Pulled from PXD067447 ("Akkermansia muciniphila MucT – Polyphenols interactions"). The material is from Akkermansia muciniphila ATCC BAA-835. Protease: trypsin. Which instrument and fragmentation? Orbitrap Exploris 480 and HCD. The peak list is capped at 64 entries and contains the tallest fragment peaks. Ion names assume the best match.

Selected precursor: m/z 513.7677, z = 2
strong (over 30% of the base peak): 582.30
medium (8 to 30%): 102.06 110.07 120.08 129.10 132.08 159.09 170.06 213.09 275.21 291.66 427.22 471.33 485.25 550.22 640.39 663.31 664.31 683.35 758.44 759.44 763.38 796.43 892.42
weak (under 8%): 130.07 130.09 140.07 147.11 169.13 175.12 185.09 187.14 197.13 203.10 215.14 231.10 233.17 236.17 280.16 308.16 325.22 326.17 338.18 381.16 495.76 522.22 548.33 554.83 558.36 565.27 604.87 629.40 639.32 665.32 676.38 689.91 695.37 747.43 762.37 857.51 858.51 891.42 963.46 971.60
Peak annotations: 102.06 (a_1), 120.08 (imm F), 175.12 (y_1), 203.10 (a_2), 213.09 (b_2-18), 231.10 (b_2), 291.66 (y_4^2+), 326.17 (b_3-18), 338.18 (y_2), 427.22 (b_4-18), 485.25 (y_3), 565.27 (y_4-17), 582.30 (y_4), 683.35 (y_5), 796.43 (y_6)
Matches:
  ETLTPFYR (99%)
Monoisotopic mass: 1025.5182 Da
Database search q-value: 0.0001
Taxon: Akkermansia muciniphila
Measured neutral mass: 1025.521 Da
Apparently also in the isolation window: WGWHLVEASPVKK, charge 3, m/z 512.95; its peaks: 147.11 (y_1), 275.21 (y_2), 471.33 (y_4), 558.36 (y_5), 629.40 (y_6), 758.44 (y_7), 857.51 (y_8)